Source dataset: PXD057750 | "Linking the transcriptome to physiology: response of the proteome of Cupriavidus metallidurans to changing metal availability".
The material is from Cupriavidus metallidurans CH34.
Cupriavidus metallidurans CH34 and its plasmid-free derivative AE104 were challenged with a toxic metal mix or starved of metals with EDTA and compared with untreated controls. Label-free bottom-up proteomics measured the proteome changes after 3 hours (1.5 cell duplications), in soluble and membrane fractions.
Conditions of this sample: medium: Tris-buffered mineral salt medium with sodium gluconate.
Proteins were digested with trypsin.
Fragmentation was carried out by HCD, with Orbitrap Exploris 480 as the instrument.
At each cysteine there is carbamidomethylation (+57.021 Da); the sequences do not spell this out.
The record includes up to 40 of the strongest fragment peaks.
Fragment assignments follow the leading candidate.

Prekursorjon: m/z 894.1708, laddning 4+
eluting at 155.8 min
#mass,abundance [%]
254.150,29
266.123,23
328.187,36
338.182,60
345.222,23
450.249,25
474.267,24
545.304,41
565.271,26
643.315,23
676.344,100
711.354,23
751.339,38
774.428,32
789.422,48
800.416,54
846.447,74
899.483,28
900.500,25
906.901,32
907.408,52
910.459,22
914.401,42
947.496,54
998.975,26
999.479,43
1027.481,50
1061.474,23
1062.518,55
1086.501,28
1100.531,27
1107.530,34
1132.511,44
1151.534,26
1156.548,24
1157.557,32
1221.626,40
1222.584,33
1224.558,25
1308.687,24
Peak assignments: 676.344: y6; 846.447: y8; 1062.518: y10; 947.496: y9; 907.408: b16^2+ iso1; 1027.481: b19^2+; 789.422: y7; 1132.511: b11; 999.479: b18^2+ iso1; 914.401: b9; 545.304: y5; 751.339: b8; 906.901: b16^2+; 565.271: b6; 998.975: b18^2+; 450.249: b5; 474.267: y4; 1061.474: b10; 345.222: y3; 266.123: b3
Interpretation: HGAIADADYFAWIEDHIAGLNACDTGLMAEAVR
Conf.: near certain
Next best: none
PTMs: only the fixed ones; Calculated mass: 3572.6453 Da; Precursor error: +2.5 ppm; Matched intensity: 58%; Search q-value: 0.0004; From protein: 3-dehydroquinate synthase (aroB, Q1LI88); Residues: 188-220; Taxon: Cupriavidus metallidurans; Observed mass: 3572.654 Da; Order not fixed by the main ion series: H1-A3, I4-A5, A7-D8, W12-H16, I17-A18, L20-C23, A31-R33